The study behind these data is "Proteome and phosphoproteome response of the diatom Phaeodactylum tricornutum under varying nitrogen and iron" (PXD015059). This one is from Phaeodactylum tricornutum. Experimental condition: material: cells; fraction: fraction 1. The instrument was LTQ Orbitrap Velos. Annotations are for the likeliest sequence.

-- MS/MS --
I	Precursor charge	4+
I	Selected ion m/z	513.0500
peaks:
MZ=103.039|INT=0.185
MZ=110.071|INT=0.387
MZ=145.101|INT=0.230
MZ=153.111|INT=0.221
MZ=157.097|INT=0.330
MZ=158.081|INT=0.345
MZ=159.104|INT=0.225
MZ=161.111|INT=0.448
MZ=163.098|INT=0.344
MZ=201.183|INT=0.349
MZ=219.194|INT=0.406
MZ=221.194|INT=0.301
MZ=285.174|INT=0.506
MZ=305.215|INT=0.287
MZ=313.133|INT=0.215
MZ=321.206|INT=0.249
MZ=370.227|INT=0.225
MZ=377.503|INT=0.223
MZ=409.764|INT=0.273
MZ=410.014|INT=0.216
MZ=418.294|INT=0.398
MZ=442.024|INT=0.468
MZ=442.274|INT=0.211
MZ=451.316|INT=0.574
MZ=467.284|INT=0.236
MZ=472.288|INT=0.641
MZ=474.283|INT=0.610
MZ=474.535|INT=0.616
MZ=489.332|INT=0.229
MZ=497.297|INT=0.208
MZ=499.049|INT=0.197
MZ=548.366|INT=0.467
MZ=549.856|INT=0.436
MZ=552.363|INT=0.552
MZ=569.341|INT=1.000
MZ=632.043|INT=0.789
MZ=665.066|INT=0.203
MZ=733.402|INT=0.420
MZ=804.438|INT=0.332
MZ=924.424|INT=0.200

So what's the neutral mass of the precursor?
Subtract 1.00728 from the m/z and multiply the result by 4: 2048.171 Da.

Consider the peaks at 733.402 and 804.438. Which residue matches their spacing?
Spacing 71.036 -> alanine (A), residue mass 71.037.

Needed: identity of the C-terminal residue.
Lysine, i.e. K.

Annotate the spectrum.
y1 +K(+304.21) at 451.316, y2 +T at 552.363, y4^2 +NK(+304.21) at 549.856, b1 +(+304.21)-I at 418.294, b2 +A at 489.332, b4 +ED at 733.402, b5 +A at 804.438, tag ion at 305.215

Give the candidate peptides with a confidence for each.
  (+304.21)-IAEDAM(+15.99)NK(+304.21)TK(+304.21)	99%

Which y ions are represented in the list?
y1, y2 and y4.